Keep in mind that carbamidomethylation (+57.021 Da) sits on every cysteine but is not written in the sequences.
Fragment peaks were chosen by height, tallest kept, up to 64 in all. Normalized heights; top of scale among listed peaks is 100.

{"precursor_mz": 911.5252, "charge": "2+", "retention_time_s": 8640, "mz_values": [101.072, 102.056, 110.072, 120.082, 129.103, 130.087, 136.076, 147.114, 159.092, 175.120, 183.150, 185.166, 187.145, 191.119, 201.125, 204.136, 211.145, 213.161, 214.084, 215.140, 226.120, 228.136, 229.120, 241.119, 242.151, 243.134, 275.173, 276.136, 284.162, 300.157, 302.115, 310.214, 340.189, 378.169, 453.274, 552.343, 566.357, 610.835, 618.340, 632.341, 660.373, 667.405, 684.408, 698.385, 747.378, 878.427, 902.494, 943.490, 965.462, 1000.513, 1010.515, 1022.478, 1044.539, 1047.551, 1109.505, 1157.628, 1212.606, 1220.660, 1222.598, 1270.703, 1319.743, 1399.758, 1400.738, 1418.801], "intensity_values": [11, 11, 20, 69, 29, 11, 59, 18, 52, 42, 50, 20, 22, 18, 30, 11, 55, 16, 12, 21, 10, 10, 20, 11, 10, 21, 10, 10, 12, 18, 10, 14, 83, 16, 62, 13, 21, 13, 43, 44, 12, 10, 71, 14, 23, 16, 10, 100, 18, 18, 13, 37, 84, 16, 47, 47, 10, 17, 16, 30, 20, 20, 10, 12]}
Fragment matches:
  943.490 y9
  1044.539 y10
  340.189 PLE internal
  453.274 LPLE internal
  1157.628 y11
  632.341 y6
  175.120 y1
  1270.703 y12
  566.357 PLELI internal
  185.166 a2
  1399.758 y13
  213.161 b2
  310.214 b3
  552.343 b5
  102.056 Imm-E
  667.405 PLELIT internal
Call: VLPLELITPVDGISAER (0.99)
Molecular formula: C82H140N20O26 | Precursor mass error: +6.1 ppm | Explained intensity: 36% | Bond coverage: 9 of 16 | Observed mass: 1821.036 Da | Residues whose order the peaks leave open: V1-L2, P9-D11, G12-E16

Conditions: Derived from Candida albicans. The sample: material: isolated mitochondria; extract: FASP trypsin digest. Proteolysis was carried out with trypsin. Instrument: LTQ Orbitrap Elite; fragmentation: HCD.